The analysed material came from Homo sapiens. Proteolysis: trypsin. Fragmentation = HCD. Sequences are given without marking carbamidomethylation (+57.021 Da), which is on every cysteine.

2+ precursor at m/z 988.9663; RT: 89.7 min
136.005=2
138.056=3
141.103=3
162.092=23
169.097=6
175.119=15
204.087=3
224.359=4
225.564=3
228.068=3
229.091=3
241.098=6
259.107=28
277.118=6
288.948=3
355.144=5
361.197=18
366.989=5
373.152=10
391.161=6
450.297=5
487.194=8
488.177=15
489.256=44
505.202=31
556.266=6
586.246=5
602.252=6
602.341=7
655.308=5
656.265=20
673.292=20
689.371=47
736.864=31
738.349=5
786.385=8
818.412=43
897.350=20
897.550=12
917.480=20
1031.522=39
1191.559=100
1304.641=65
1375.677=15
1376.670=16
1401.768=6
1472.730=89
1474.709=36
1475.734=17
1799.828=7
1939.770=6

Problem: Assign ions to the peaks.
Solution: y1 175.12, y2 361.20, y3 489.26, y4 602.34, y5 689.37, y6 818.41, y7 917.48, y8 1031.52, y9 1191.56, y10 1304.64, y11 1375.68, y12 1472.73, y12²⁺ 736.86, b2 277.12, b3 391.16, b4 505.20, b5 602.25, b6 673.29, b2-H2O 259.11, b3-H2O 373.15, b4-H2O 487.19, b4-NH3 488.18, b6-NH3 656.27, a1 162.09, int PA-CO 141.10, int PA 169.10, int NN 229.09, y11 M+1 1376.67

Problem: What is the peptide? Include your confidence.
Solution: [+42.0106]-FSNNPALCNVESIQWR (0.99)